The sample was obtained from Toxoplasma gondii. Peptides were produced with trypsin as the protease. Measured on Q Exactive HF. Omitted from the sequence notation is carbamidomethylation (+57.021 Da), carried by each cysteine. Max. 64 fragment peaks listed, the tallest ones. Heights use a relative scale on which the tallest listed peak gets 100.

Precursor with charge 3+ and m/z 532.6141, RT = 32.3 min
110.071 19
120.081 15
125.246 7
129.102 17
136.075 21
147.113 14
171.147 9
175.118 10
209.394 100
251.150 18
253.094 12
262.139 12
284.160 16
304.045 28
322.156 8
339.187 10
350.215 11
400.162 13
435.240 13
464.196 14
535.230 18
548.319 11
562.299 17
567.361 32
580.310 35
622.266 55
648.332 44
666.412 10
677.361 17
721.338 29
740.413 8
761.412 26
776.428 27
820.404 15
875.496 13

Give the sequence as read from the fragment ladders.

Precursor m/z 532.6141, charge 3+, neutral mass 1594.820 Da.

Reading from the C-terminal end, the y series starts at water plus a proton (19.018):
y1 147.113: +128.095 = K
y2 262.139: +115.026 = D
y4 464.196: +202.057 = possibly D + S (order not shown)
y5 535.230: +71.034 = A
y6 622.266: +87.036 = S
y7 721.338: +99.072 = V
y8 820.404: +99.066 = V
Delta mass, final y ion to intact peptide (MH+): 775.42 = an unread stretch

The b ladder begins at 1.007 (a proton) and is read from the N-terminus:
b2 251.150: +250.143 = possibly H + L/I (order not shown)
b3 350.215: +99.065 = V
b5 580.310: +230.095 = possibly E + T, or M + V (order not shown)
b6 677.361: +97.051 = P
b7 776.428: +99.067 = V
b8 875.496: +99.068 = V

Sequence with mass gaps: [gap 250.143]V[gap 230.095]PVVVSA[gap 202.057]DK.

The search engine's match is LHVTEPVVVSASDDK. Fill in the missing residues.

250.143 = LH (calculated 250.143)
230.095 = TE (calculated 230.090)
202.057 = SD (calculated 202.059)
Peptide mass: 1594.820 Da (calculated).

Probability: 99%
Peak labels: imm H (110.07); y1-18 (129.10); y1 (147.11); b2 (251.15); y2 (262.14); b6(2+) (339.19); b3 (350.22); y4 (464.20); y5 (535.23); b5-18 (562.30); b5 (580.31); y6 (622.27); b6 (677.36); y7 (721.34); b7 (776.43); y8 (820.40); b8 (875.50)